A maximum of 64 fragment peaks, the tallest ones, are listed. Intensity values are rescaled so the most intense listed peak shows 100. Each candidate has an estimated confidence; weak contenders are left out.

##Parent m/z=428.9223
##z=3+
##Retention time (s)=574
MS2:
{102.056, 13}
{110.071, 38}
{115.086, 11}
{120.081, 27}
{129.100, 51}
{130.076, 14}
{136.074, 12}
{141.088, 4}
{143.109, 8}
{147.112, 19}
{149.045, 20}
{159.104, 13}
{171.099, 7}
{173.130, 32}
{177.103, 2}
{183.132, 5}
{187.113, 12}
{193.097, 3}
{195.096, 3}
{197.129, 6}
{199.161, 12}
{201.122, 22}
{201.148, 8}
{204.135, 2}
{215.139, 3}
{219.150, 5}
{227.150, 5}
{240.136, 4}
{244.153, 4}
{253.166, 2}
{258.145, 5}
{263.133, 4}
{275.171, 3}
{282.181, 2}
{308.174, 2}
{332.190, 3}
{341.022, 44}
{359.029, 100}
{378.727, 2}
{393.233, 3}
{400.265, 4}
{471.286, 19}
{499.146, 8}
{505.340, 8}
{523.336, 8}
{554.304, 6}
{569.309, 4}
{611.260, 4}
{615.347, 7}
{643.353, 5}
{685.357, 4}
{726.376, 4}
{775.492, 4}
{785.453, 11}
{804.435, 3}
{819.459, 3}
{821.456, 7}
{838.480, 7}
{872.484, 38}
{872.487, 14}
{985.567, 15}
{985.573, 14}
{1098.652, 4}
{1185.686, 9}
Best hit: VSLLSGEKPVQK (firm, 99%)
Elemental formula: C57H101N15O18
Intensity explained: 16%
Bonds covered: 7 of 11
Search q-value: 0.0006
Precursor neutral mass: 1283.745 Da
Residues the ladder does not order: G6-V10
Fragment assignments:
ion	m/z
y8	872.48
y1	147.11
y9	985.57
E immonium	102.06
y7	785.45
y11	1185.69
y2-NH3	258.15
y10	1098.65
y7++	393.23
y2	275.17
b3-H2O	282.18

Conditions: Digestion protease: trypsin.